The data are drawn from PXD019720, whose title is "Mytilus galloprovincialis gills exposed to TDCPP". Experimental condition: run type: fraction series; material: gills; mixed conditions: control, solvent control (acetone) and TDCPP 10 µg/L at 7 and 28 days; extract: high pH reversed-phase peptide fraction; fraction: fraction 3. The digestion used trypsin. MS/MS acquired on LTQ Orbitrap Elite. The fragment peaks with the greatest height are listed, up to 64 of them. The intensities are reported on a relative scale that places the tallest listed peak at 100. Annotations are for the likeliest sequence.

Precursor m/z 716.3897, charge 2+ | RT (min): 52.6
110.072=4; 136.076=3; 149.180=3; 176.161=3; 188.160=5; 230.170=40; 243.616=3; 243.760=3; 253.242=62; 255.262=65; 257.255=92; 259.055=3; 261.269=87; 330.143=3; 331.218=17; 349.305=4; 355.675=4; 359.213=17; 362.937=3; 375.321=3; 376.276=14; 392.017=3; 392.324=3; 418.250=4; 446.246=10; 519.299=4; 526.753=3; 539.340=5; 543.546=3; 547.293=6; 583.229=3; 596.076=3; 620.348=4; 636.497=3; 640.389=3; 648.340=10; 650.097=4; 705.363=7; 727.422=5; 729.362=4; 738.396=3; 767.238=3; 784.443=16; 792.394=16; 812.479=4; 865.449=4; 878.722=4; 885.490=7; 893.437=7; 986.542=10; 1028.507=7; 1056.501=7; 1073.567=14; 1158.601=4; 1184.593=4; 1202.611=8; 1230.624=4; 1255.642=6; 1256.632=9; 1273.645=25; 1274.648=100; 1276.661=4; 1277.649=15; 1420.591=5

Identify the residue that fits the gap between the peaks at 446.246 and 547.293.
The peaks are 101.047 apart, matching threonine (T) with residue mass 101.048.

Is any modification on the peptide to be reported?
Yes, it carries a TMT 6/10/11-plex tag on the N-terminus and a TMT 6/10/11-plex tag on K9.

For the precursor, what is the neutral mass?
A neutral mass of 1430.765 Da follows from (m/z − 1.00728) × 2.

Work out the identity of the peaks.
376.28  y1 +K[TMT6plex]
539.34  y2 +Y
640.39  y3 +T
727.42  y4 +S
784.44  y5 +G
885.49  y6 +T
986.54  y7 +T
1073.57  y8 +S
359.21  b1 +[TMT6plex]-E
446.25  b2 +S
547.29  b3 +T
648.34  b4 +T
705.36  b5 +G
792.39  b6 +S
893.44  b7 +T
1056.50  b8 +Y
331.22  a1
418.25  a2
519.30  a3
620.35  a4
865.45  a7
1028.51  a8
136.08  imm(Y)
230.17  whole tag

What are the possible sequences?
[TMT6plex]-ESTTGSTYK[TMT6plex]
How sure: 0.99
Close rivals: -